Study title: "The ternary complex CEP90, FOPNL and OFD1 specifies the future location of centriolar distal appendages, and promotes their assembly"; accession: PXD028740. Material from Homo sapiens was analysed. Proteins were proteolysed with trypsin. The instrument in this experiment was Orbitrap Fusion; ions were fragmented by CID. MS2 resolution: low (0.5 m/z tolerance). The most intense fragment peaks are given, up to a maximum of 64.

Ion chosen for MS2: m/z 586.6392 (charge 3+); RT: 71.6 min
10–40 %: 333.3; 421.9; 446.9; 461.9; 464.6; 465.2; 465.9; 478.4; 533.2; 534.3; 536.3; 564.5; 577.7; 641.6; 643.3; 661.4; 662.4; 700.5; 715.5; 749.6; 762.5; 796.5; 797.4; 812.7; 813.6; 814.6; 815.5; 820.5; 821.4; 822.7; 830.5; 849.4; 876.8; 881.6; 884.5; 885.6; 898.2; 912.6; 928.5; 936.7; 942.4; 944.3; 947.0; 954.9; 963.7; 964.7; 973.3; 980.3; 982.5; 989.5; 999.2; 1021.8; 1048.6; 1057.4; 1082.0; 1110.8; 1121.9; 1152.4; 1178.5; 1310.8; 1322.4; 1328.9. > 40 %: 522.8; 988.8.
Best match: EPLTQAVGLSTQAEGTR
How sure: 0.90
PTMs: none | Elemental formula: C73H124N22O28 | Calculated mass: 1756.8955 Da | Error: +0.1 ppm | Protein match: Nucleoporin NUP188 (NUP188, Q5SRE5) | Observed mass: 1756.896 Da | Order not shown by the fragments: E1-G8, A13-E14, G15-R17
Assignments:
ion	m/z
y5	533.2
y6	661.4
y6-H2O	643.3
y7	762.5
b8	796.5
y8	849.4
y3	333.3
y5 13C	534.3